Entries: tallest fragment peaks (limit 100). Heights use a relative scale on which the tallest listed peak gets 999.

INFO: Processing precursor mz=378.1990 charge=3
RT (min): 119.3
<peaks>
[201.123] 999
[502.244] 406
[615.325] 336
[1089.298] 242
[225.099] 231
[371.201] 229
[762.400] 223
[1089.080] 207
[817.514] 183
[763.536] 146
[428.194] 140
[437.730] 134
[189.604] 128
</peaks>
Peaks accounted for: 371.201 is y3 +SHK | 502.244 is y4 +M | 615.325 is y5 +I | 762.400 is b7 | 201.123 is a2 | 225.099 is int SH
Best match: DLAAFIMSHK
Match probability: 90%
Alternative assignments: nothing close
Mods: none | Bond coverage: 3 of 9 | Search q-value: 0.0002 | Species: Aquifex aeolicus | Observed mass: 1131.575 Da | Order taken from the database: D1-F5, S8-K10

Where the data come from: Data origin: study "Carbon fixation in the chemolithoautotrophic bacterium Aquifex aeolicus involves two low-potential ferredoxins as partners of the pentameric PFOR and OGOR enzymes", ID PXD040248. The specimen is from Aquifex aeolicus. Conditions of this sample: strain: VF5; material: cells; medium: SME mineral medium with thiosulfate under H2/CO2; time: late exponential phase; extract: total protein extract (5% SDS), S-Trap digestion. Proteins were cut into peptides with trypsin. Setup: Q Exactive, HCD.